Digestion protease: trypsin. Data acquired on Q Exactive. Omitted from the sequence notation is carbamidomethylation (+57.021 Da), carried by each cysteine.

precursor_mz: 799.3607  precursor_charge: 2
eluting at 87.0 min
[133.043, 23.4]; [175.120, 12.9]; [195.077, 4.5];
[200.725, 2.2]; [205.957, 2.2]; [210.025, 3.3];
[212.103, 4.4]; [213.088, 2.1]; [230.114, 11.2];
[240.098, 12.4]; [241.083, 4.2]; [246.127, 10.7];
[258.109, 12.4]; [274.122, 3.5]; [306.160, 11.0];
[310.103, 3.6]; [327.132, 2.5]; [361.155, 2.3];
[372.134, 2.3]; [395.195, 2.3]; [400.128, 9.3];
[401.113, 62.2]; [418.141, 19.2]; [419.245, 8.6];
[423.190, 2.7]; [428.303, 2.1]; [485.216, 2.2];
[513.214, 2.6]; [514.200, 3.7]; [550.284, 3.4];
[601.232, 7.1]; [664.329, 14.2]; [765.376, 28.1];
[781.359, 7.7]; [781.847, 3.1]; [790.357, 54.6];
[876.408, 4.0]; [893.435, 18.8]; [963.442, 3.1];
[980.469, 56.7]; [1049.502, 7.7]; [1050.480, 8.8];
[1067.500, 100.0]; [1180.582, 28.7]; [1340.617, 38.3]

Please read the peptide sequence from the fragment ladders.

Charge 2+ and m/z 799.3607 put the neutral mass of the precursor at 1596.707 Da.

Reading the y ions from the C-terminus, with water plus a proton (19.018) as the start:
y1 175.120: +156.102 = R
y2 306.160: +131.040 = M
y3 419.245: +113.085 = L/I
y4 550.284: +131.039 = M
y5 664.329: +114.045 = N
y6 765.376: +101.047 = T
y7 893.435: +128.059 = Q
y8 980.469: +87.034 = S
y9 1067.500: +87.031 = S
y10 1180.582: +113.082 = L/I
y11 1340.617: +160.035 = C(+57.02)
MH+ exceeds the last y ion by 257.10, corresponding to a gap, perhaps A + W, or C(+57.02) + P, or E + Q

With a proton (1.007) as the starting point, the b ladder from the N-terminus reads:
b2 258.109: +257.102 = a gap, perhaps A + W, or C(+57.02) + P, or E + Q
b3 418.141: +160.032 = C(+57.02)

Putting the steps together: <gap 257.102>CLSSQTNMLMR. This is not a full sequence. L stands for leucine or isoleucine, which have the same mass.

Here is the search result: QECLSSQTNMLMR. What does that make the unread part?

The gap of 257.102 is QE, calculated 257.101.
Peptide mass: 1596.706 Da (calculated).

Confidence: 99%
Annotation:
y9 1067.500
b3-NH3 401.113
y8 980.469
p-H2O^2 790.357
y11 1340.617
y10 1180.582
y6 765.376
imm C(cam) 133.043
b3 418.141
y7 893.435
y5 664.329
y1 175.120
b2-H2O 240.098
b2 258.109
a2 230.114
y2 306.160
int(CL-CO) 246.127
b3-H2O 400.128
y9-NH3 1050.480
y3 419.245
b5-NH3 601.232
b2-NH3 241.083
y7-NH3 876.408
b4-NH3 514.200
int(CL) 274.122
y4 550.284
y8-NH3 963.442
b4-H2O 513.214
int(CLS) 361.155